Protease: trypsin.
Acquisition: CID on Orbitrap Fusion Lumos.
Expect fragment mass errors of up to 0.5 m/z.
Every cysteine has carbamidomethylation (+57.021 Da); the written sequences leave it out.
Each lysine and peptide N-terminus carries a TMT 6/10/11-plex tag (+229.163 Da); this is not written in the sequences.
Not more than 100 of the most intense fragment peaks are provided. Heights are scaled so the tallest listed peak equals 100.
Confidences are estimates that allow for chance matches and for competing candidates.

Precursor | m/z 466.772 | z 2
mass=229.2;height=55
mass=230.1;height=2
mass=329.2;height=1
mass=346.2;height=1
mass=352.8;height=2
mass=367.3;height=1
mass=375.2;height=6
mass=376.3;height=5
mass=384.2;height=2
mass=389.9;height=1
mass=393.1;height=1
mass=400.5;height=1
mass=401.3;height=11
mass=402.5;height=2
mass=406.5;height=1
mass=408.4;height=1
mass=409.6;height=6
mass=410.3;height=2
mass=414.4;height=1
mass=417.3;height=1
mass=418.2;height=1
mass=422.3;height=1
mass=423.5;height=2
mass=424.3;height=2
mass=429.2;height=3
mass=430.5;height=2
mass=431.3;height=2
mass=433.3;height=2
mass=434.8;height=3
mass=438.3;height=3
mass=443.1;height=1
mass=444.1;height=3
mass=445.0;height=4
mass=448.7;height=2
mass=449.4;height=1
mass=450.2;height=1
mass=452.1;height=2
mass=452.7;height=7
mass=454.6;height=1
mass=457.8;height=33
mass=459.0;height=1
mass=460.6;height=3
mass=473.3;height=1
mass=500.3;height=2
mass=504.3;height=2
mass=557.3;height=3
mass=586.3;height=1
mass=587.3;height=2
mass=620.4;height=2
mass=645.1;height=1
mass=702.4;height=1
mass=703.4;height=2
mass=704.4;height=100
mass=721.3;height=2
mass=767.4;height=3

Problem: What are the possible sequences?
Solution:
1) QAAGFPL, probability 90%

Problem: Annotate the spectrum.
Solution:
* 229.2 = y(2)
* 376.3 = y(3)
* 401.3 = a(2)
* 429.2 = b(2)
* 457.8 = prec-18^2
* 557.3 = b(4)
* 704.4 = b(5)

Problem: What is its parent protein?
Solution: Nicotinate-nucleotide pyrophosphorylase [carboxylating] (Qprt, Q5I0M2), residues 190 to 196.

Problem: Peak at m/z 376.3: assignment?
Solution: What appears at m/z 376.3 is y(3), namely the last 3 residues (FPL), charge 1+.

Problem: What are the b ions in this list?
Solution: b2, b4 and b5.